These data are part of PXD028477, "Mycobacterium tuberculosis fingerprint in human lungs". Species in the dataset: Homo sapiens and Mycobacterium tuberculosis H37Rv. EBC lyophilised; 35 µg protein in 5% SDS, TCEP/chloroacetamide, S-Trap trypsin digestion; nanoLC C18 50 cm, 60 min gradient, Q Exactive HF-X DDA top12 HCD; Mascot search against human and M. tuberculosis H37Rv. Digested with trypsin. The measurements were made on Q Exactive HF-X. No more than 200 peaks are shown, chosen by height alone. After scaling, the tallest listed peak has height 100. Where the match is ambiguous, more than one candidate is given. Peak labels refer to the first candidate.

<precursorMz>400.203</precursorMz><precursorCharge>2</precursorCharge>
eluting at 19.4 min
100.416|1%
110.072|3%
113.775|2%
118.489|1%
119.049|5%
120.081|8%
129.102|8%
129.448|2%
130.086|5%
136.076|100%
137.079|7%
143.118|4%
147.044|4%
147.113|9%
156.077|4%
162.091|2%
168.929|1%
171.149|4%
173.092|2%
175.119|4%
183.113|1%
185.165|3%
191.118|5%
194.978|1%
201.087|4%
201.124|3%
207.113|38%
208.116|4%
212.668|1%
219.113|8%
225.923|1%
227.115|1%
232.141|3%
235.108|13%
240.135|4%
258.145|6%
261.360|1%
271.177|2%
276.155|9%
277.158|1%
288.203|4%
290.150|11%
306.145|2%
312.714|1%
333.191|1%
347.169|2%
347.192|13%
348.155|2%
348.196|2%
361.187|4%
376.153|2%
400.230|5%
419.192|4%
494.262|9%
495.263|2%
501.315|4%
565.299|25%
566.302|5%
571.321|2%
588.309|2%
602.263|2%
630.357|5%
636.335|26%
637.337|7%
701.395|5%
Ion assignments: y1 +K at 147.113 | y2 +E at 276.155 | y3 +A at 347.192 | y4 +F at 494.262 | y5 +A at 565.299 | y6 +A at 636.335 | b2 +YA at 235.108 | b3 +A at 306.145 | y1-H2O at 129.102 | y1-NH3 at 130.086 | y2-H2O at 258.145 | a2 at 207.113 | int. AE-CO at 173.092 | int. AF-CO at 191.118 | int. AE at 201.087 | int. AF at 219.113 | int. AAF at 290.150 | int. FAE at 348.155 | int. AAFA at 361.187 | int. AFAE at 419.192 | Imm-F at 120.081 | Imm-Y at 136.076 | Imm-Y iso1 at 137.079 | a2 iso1 at 208.116 | y2 iso1 at 277.158 | y3 iso1 at 348.196 | y4 iso1 at 495.263 | y5 iso1 at 566.302 | y6 iso1 at 637.337
Candidate: YAAFAEK
Confidence in the match: 99%
Modified residues: none
Organism: Mycobacterium tuberculosis
Neutral mass: 798.391 Da
Residues the ladder does not order: none